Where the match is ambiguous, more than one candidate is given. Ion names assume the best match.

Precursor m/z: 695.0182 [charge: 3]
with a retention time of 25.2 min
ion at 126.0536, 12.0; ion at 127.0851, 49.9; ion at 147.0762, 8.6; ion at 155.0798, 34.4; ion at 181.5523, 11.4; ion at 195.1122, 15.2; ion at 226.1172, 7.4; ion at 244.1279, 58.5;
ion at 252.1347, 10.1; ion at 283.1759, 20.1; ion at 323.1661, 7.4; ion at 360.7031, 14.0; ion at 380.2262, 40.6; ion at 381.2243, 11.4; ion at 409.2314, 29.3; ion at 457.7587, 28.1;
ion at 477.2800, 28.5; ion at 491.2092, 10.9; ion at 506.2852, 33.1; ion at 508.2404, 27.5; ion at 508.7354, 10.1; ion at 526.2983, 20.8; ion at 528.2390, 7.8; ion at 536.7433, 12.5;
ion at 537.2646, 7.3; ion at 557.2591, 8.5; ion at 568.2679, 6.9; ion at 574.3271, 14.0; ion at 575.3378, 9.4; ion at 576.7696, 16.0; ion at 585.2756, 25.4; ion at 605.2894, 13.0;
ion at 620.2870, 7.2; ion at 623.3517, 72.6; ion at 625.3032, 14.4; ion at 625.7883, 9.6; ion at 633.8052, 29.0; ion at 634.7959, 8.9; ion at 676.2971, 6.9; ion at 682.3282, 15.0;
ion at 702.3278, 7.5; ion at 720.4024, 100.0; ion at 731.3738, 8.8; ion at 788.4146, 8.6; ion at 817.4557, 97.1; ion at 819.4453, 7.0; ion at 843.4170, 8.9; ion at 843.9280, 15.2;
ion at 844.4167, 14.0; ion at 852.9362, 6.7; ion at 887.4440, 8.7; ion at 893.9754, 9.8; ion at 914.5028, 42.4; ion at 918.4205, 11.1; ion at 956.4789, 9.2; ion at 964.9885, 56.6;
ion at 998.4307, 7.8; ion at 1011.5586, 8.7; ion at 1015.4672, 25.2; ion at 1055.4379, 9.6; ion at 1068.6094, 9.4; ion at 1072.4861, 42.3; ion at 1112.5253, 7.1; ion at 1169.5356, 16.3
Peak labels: {"147.0762": "y1 +Q", "244.1279": "y2 +P", "526.2983": "y5 +PGK", "623.3517": "y6 +P", "720.4024": "y7 +P", "360.7031": "y7²⁺", "817.4557": "y8 +P", "409.2314": "y8²⁺", "914.5028": "y9 +P", "457.7587": "y9²⁺", "1011.5586": "y10 +P", "506.2852": "y10²⁺", "731.3738": "y14²⁺", "788.4146": "y16²⁺ +GG", "964.9885": "y19²⁺ +PQQ", "155.0798": "b2 +GP", "252.1347": "b3 +P", "1015.4672": "b10", "508.2404": "b10²⁺", "1072.4861": "b11 +G", "536.7433": "b11²⁺", "1169.5356": "b12 +P", "585.2756": "b12²⁺", "633.8052": "b13²⁺ +P", "682.3282": "b14²⁺ +P", "226.1172": "y2-H2O", "843.9280": "y17-NH3²⁺", "956.4789": "y19-NH3²⁺", "998.4307": "b10-NH3", "528.2390": "b11-NH3²⁺", "576.7696": "b12-NH3²⁺", "127.0851": "a2", "195.1122": "PP internal", "283.1759": "PGK internal", "380.2262": "PPGK internal", "477.2800": "PPPGK internal"}
Match: GPPQQGGHQQGPPPPPPGKPQ [99%]
Modifications: none
Molecular formula: C92H139N29O27
Monoisotopic mass: 2082.0395 Da
Intensity explained: 79%
Bonds covered: 13 of 20
From protein: Salivary acidic proline-rich phosphoprotein 1/2 (PRH1, P02810)
Location: 127-147
Order not shown by the fragments: G1-P2, H8-Q10, P17-K19

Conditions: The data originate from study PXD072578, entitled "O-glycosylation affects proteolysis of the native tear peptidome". Taxon: Homo sapiens. The sample: material: tear fluid; extract: endogenous peptides (10 kDa filtrate). Keep in mind that nobody digested this sample with a protease before measuring it. Spectra were acquired by HCD fragmentation; the instrument was Orbitrap Eclipse.